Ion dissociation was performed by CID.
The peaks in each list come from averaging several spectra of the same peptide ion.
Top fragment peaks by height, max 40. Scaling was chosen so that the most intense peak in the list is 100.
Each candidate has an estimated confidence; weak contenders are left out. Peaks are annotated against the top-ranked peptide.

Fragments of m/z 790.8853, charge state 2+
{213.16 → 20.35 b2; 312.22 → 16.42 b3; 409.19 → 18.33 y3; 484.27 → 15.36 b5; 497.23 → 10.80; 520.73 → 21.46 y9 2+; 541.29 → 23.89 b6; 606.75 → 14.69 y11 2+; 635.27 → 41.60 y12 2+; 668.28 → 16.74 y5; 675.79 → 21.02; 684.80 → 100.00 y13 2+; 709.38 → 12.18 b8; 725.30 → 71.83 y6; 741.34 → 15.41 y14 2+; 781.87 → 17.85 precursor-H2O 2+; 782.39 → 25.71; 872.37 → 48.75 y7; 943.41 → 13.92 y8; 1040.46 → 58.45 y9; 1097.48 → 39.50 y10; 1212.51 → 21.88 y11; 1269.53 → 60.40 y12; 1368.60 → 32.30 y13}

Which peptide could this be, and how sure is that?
{"VIVGN[Deamidated]GPAFGC[Carbamidomethyl]VMMK": "secure"}

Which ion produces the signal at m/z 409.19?
m/z 409.19 represents y3, namely the last 3 residues (MMK), charge 1+.

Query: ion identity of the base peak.
m/z 684.80 = y13 2+; the last 13 residues (VGNGPAFGCVMMK), charge 2+.